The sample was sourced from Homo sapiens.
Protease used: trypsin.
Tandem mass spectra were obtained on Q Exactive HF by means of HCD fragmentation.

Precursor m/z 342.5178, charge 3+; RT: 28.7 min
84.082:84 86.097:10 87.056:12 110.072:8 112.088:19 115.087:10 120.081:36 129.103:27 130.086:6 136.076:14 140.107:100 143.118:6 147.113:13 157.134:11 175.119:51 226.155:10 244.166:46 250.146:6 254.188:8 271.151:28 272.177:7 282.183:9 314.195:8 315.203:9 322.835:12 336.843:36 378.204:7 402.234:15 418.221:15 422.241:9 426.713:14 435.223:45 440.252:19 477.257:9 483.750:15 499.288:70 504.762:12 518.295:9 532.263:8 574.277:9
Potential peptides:
  RNFNYRR - 99%
Elemental formula: C44H68N18O11; Bonds covered: 5 of 6; Protein match: Y-box-binding protein 1 (YBX1, P67809); Order not fixed by the main ion series: Y5-R6
Fragment annotation: 175.12 = y1 +R, 378.20 = y5^2+, 435.22 = y6^2+ +N, 271.15 = b2 +RN, 418.22 = b3 +F, 532.26 = b4 +N, 314.20 = y2-NH3, 477.26 = y3-NH3, 426.71 = y6-NH3^2+, 336.84 = precursor-NH3^3+, 87.06 = imm. N, 112.09 = imm. R-NH3, 120.08 = imm. F, 136.08 = imm. Y